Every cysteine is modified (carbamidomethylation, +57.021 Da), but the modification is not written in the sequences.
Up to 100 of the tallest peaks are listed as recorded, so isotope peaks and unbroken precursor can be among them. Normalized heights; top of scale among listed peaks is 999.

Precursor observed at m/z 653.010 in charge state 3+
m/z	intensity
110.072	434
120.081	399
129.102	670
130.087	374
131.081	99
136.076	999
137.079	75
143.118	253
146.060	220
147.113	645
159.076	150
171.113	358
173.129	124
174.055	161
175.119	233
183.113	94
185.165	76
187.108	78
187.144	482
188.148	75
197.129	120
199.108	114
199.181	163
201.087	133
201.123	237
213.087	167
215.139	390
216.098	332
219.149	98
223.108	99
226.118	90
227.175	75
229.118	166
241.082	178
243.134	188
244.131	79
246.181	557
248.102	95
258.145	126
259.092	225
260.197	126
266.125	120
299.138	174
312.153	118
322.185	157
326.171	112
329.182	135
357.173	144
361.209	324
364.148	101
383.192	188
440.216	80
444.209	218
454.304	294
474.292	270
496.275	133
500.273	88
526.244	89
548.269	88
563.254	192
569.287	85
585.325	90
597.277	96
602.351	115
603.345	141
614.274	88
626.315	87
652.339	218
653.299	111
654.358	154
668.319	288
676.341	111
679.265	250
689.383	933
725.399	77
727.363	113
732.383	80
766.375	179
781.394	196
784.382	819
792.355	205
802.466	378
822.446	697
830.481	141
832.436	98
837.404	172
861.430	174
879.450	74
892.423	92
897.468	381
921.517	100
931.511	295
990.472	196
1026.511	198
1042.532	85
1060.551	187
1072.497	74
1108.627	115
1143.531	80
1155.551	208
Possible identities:
* ASDKPDLGLEELSQLDVK, probability 99%
Calculated mass: 1956.0052 Da
Matched intensity: 39%
Backbone bonds with an ion: 13 of 17
Protein: LIM domain and actin-binding protein 1 isoform X2 (LOC118280635, A0A9R0DZF3)
Location: 185-202
Taxon: Spodoptera frugiperda
Observed mass: 1956.008 Da
Stretches of unproven order: A1-S2, D3-D6
Marked peaks: 147.113 y1, 246.181 y2, 361.209 y3, 474.292 y4, 602.351 y5, 689.383 y6, 802.466 y7, 931.511 y8, 1060.551 y9, 159.076 b2, 614.274 b6, 727.363 b7, 784.382 b8, 897.468 b9, 1026.511 b10, 1155.551 b11, 129.102 y1-18, 130.087 y1-17, 585.325 y5-17, 1042.532 y9-18, 766.375 b8-18, 879.450 b9-18, 626.315 b12-17^2, 131.081 a2, 326.171 PDL internal, 329.182 LSQ internal, 383.192 PDLG internal, 444.209 SQLD internal, 496.275 PDLGL internal

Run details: Species listed for the study: Spodoptera frugiperda and Trichoplusia ni. Sample conditions: strain: Sf21; material: cells; extract: tryptic peptides, high pH reversed-phase prefractionated; method: MaxQuant Andromeda peak list, HCD FTMS. Digestion of the proteins employed trypsin. These are deconvoluted peaks, so an ion of higher charge, the precursor included, can appear at its 1+ m/z.